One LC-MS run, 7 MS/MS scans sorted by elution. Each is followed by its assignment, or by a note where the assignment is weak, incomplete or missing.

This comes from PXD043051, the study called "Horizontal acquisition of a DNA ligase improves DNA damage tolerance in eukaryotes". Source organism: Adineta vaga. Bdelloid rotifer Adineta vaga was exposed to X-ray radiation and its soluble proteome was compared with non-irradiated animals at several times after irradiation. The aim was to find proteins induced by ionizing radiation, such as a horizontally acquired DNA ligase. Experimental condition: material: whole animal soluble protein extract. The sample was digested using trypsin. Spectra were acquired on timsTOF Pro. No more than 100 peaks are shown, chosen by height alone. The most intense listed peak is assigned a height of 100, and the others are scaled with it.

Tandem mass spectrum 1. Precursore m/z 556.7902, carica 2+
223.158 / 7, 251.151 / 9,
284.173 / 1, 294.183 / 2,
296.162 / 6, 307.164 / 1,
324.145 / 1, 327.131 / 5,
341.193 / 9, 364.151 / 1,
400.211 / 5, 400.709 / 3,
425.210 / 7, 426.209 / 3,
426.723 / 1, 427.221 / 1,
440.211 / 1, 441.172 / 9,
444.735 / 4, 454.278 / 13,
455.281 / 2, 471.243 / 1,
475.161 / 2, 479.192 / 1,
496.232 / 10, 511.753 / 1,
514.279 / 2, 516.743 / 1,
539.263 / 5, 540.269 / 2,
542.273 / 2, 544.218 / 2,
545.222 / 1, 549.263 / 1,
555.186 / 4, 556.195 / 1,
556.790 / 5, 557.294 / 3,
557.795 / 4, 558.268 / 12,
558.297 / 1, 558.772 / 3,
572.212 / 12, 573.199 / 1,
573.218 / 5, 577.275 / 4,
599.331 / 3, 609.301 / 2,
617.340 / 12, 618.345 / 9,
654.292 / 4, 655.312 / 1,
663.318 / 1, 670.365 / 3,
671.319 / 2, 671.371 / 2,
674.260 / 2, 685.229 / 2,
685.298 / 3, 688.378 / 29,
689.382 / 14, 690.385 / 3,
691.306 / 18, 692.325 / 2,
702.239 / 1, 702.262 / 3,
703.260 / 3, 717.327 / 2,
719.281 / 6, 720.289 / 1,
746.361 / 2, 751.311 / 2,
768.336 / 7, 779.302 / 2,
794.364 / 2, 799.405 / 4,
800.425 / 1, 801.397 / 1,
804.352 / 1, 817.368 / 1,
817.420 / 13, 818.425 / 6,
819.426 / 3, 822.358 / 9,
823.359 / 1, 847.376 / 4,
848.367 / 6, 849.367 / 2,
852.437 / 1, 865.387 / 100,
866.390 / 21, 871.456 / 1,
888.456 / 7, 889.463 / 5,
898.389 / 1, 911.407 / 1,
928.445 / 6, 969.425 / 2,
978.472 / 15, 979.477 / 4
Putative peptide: (-18.01)-EIAEAYLGHK
Reliability: leaning
Lower-ranked matches: none
Peak assignments: 688.378 is y6, 689.382 is y6+i, 817.420 is y7, 454.278 is y4, 617.340 is y5, 341.193 is y3, 618.345 is y5+i, 888.456 is y8, 818.425 is y7+i, 296.162 is b3, 400.211 is y7-H2O(2+), 556.790 is precursor(2+), 889.463 is y8+i, 444.735 is y8(2+), 557.795 is precursor(2+)+2i, 799.405 is y7-H2O, 557.294 is precursor(2+)+i, 819.426 is y7+2i, 690.385 is y6+2i, 400.709 is y7-H2O(2+)+i, 455.281 is y4+i, 284.173 is y2, 364.151 is int(EAY), 558.297 is precursor(2+)+3i

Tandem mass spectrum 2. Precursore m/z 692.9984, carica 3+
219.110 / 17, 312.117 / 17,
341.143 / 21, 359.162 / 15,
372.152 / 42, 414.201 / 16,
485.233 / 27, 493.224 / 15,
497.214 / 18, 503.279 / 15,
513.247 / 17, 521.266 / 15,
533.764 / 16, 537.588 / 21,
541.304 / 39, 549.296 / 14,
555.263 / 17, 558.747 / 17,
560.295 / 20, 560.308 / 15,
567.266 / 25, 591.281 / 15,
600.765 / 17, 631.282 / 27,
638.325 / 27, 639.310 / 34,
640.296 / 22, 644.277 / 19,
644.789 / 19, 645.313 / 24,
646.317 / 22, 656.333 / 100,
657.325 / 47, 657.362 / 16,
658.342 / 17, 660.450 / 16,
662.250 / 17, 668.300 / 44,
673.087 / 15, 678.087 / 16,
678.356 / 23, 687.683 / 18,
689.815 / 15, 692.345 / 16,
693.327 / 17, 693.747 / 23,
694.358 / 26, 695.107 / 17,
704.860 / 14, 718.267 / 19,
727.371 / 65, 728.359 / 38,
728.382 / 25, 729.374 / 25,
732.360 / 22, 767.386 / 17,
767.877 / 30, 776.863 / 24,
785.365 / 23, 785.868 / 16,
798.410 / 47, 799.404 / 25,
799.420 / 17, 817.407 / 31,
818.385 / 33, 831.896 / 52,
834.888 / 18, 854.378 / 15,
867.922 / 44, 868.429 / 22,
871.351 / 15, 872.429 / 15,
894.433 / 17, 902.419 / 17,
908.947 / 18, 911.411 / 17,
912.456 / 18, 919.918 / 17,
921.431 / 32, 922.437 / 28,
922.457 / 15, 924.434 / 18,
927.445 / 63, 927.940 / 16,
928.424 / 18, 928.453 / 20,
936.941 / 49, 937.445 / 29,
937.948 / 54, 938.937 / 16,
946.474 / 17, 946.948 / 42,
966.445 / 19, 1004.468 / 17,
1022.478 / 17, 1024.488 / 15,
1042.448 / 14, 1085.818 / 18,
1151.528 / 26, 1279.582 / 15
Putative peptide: no confident match

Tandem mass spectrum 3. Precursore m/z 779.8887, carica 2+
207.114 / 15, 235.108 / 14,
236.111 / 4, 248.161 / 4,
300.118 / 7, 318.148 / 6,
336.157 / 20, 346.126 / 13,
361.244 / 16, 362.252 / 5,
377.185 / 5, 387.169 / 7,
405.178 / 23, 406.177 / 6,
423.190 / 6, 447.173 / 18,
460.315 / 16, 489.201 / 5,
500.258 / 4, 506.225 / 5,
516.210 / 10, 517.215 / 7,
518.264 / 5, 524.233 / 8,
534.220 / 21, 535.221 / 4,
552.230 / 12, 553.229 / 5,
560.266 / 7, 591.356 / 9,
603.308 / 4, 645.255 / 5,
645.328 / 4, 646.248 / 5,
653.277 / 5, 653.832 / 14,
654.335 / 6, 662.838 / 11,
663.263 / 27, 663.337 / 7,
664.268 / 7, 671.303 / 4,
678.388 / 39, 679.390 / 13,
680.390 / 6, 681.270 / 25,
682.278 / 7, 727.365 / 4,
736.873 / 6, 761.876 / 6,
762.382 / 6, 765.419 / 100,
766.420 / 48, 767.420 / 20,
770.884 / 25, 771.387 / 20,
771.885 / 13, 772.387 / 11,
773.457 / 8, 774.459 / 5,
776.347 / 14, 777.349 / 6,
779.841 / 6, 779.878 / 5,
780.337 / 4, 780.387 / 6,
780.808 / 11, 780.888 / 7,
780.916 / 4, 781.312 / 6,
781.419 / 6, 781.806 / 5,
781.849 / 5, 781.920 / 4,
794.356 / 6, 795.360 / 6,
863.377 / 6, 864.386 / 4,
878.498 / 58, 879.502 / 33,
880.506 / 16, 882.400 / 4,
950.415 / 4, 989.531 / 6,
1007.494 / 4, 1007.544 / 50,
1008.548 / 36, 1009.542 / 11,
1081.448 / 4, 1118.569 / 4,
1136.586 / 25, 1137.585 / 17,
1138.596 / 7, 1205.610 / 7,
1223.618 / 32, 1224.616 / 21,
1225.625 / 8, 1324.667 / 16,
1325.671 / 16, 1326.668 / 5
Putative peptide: SFTSEEISSMVLTK
Reliability: leaning
Lower-ranked matches: none
Peak assignments: 765.419 is y7, 878.498 is y8, 1007.544 is y9, 766.420 is y7+i, 678.388 is y6, 1008.548 is y9+i, 879.502 is y8+i, 1223.618 is y11, 663.263 is b6-H2O, 770.884 is precursor-H2O(2+), 681.270 is b6, 1136.586 is y10, 405.178 is b4-H2O, 534.220 is b5-H2O, 1224.616 is y11+i, 336.157 is b3, 767.420 is y7+2i, 771.387 is precursor-H2O(2+)+i, 447.173 is int(TSEE), 1137.585 is y10+i, 1325.671 is y12+i, 880.506 is y8+2i, 1324.667 is y12, 361.244 is y3, 460.315 is y4, 207.114 is a2, 776.347 is b7-H2O, 653.832 is y12-H2O(2+), 235.108 is b2, 679.390 is y6+i, 346.126 is int(SEE), 771.885 is precursor-H2O(2+)+2i, 552.230 is b5, 1009.542 is y9+2i, 662.838 is y12(2+), 772.387 is precursor-H2O(2+)+3i, 591.356 is y5, 1225.625 is y11+2i, 524.233 is a5, 1138.596 is y10+2i, 664.268 is b6-H2O+i, 1205.610 is y11-H2O, 663.337 is y12(2+)+i, 682.278 is b6+i, 680.390 is y6+2i, 863.377 is b8-H2O, 318.148 is b3-H2O, 777.349 is b7-H2O+i, 989.531 is y9-H2O, 406.177 is b4-H2O+i, 794.356 is b7, 795.360 is b7+i, 423.190 is b4, 654.335 is y12-H2O(2+)+i, 1326.668 is y12+2i, 553.229 is b5+i, 653.277 is a6, 535.221 is b5-H2O+i, 248.161 is y2, 727.365 is y13-H2O(2+), 864.386 is b8-H2O+i, 950.415 is b9-H2O, 603.308 is y11-H2O(2+), 236.111 is b2+i, 1081.448 is b10-H2O, 1118.569 is y10-H2O

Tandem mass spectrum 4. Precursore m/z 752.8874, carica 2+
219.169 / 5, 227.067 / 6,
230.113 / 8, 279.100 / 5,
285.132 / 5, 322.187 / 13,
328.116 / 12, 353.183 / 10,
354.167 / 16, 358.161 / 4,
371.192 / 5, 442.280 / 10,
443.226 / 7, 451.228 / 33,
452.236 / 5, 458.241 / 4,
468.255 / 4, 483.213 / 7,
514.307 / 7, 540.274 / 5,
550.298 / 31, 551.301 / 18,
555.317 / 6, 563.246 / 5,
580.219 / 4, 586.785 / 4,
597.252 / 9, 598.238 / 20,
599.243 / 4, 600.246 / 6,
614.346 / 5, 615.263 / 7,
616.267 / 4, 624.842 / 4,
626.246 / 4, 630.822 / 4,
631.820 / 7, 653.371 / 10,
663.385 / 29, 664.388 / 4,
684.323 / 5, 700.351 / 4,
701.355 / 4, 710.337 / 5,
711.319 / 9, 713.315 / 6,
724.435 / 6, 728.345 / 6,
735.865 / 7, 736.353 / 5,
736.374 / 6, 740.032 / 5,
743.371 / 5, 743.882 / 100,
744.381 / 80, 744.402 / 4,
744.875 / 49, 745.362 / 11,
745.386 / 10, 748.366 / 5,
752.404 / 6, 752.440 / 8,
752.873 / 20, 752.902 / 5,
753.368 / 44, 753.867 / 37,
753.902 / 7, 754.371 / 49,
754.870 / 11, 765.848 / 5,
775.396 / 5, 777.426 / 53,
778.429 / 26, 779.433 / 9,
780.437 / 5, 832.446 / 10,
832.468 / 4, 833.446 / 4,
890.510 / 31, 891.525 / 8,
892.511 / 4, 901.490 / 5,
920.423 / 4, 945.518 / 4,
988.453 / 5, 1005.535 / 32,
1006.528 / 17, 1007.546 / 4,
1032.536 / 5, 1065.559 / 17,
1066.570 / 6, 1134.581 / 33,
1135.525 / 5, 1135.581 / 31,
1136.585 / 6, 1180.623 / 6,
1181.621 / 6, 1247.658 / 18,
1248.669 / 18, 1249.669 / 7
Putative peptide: not identified

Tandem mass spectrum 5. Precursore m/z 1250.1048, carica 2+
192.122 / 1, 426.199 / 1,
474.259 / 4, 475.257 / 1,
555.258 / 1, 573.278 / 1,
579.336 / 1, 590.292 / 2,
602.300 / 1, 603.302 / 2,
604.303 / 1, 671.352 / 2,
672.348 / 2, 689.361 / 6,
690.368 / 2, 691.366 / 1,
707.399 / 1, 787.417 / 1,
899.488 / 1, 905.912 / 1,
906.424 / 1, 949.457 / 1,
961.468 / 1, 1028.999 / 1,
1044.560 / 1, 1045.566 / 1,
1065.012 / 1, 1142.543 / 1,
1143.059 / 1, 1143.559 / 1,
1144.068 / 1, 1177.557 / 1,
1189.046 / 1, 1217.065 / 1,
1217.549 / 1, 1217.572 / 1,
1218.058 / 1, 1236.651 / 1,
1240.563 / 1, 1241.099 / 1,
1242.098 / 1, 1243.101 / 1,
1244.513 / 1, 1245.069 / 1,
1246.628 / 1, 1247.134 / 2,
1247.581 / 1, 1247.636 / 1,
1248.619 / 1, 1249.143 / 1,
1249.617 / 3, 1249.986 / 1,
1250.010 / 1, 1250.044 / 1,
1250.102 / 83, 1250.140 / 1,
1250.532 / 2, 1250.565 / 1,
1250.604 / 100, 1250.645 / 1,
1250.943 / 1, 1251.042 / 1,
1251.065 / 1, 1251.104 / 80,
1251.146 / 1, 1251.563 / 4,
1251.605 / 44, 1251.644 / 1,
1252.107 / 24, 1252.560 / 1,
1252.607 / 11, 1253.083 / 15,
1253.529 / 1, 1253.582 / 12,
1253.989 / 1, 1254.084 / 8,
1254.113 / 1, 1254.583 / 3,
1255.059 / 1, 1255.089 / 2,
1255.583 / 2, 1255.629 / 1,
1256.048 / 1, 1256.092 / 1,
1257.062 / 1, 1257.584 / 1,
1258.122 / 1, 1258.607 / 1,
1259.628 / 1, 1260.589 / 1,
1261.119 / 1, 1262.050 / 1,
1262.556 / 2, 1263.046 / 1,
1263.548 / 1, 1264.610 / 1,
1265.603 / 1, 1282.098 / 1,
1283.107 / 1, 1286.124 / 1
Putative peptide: SQGVAFVPISGWHGDNMIEPTEK
Reliability: tentative
Lower-ranked matches: none
Peak assignments: 1250.102 is precursor(2+), 689.361 is b7, 474.259 is y4, 690.368 is b7+i, 671.352 is b7-H2O, 590.292 is b6, 603.302 is y5, 1241.099 is precursor-H2O(2+), 604.303 is y5+i, 899.488 is b9, 691.366 is b7+2i, 1142.543 is y21(2+), 426.199 is b5-NH3, 1253.529 is y11-NH3, 905.912 is y16(2+), 961.468 is y8, 1028.999 is y18(2+)

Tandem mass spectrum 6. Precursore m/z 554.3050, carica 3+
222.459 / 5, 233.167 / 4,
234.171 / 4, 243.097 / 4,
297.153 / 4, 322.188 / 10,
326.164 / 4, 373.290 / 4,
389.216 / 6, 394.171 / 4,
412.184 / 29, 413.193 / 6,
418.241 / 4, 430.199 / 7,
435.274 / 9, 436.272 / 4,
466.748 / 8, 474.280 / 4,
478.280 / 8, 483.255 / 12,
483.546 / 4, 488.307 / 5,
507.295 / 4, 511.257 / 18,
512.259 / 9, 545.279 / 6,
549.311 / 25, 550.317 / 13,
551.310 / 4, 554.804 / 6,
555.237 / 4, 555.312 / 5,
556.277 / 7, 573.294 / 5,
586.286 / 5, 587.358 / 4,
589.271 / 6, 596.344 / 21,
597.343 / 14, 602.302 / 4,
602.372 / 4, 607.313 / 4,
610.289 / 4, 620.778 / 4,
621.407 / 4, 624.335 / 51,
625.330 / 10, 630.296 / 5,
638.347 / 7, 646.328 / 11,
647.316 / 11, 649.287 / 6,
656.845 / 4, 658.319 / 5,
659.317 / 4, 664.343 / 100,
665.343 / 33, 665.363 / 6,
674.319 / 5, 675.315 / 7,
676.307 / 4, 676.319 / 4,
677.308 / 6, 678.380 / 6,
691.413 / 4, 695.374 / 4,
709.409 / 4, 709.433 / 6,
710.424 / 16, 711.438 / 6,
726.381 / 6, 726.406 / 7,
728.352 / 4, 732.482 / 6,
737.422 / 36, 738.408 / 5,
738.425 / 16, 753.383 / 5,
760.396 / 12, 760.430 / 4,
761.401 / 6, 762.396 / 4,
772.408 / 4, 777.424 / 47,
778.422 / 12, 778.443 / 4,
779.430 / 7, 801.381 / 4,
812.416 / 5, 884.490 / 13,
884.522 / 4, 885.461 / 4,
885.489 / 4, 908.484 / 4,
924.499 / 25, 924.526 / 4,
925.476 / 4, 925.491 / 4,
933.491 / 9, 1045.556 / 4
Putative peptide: (-18.01)-EGKDVLLFIDNIFR
Reliability: leaning
Lower-ranked matches: none
Peak assignments: 664.343 is y5, 624.335 is b6, 777.424 is y6, 737.422 is b7, 665.343 is y5+i, 412.184 is b4, 549.311 is y4, 924.499 is y7, 596.344 is a6, 511.257 is b5, 738.425 is b7+i, 597.343 is a6+i, 550.317 is y4+i, 884.490 is b8, 778.422 is y6+i, 483.255 is a5, 760.396 is y6-NH3, 647.316 is y5-NH3, 646.328 is y5-H2O, 322.188 is y2, 435.274 is y3, 512.259 is b5+i, 779.430 is y6+2i, 761.401 is y6-NH3+i, 389.216 is y6(2+), 738.408 is y12-NH3(2+), 607.313 is b6-NH3, 394.171 is b4-H2O, 418.241 is y3-NH3, 885.489 is b8+i, 297.153 is b3

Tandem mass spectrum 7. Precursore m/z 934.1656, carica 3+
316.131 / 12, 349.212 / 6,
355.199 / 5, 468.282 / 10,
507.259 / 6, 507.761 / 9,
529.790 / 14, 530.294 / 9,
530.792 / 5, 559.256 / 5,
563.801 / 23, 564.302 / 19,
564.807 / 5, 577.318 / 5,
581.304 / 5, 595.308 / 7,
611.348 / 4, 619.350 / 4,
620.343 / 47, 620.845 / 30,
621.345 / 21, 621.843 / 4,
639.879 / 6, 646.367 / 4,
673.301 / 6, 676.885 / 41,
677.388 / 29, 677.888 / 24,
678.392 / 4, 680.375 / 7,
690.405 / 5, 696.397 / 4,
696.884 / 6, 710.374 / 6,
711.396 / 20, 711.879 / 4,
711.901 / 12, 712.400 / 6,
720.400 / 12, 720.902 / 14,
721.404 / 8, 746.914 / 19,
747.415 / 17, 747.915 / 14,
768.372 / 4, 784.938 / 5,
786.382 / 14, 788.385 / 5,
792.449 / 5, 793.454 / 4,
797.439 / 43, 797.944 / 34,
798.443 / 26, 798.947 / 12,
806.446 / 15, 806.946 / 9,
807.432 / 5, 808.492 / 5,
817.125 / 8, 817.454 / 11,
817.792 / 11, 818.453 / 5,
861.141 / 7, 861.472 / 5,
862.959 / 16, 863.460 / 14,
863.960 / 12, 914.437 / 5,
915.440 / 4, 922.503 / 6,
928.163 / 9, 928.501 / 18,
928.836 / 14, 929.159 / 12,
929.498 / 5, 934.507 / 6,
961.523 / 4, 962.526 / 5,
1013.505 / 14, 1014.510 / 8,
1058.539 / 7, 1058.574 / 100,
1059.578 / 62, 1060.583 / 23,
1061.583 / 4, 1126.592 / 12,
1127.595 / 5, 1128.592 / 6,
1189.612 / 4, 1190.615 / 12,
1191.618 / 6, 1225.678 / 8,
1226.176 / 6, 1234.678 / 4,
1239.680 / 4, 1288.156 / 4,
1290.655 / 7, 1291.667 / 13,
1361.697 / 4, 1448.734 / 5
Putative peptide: TTMPQNIQVILLSAAMPSDVLEVTTK
Reliability: confident
Lower-ranked matches: none
Peak assignments: 928.501 is precursor-NH3(3+), 928.836 is precursor-NH3(3+)+i, 1013.505 is b9, 786.382 is b7, 316.131 is b3-H2O, 1126.592 is b10, 928.163 is precursor-H2O(3+), 1014.510 is b9+i, 1225.678 is y23-NH3(2+), 1290.655 is y12, 1128.592 is b10+2i, 349.212 is y3, 673.301 is b6, 1226.176 is y23-NH3(2+)+i, 690.405 is y6, 1127.595 is b10+i, 1448.734 is y14, 559.256 is b5, 577.318 is y5, 914.437 is b8, 1239.680 is b11, 915.440 is b8+i, 1361.697 is y13, 768.372 is b7-H2O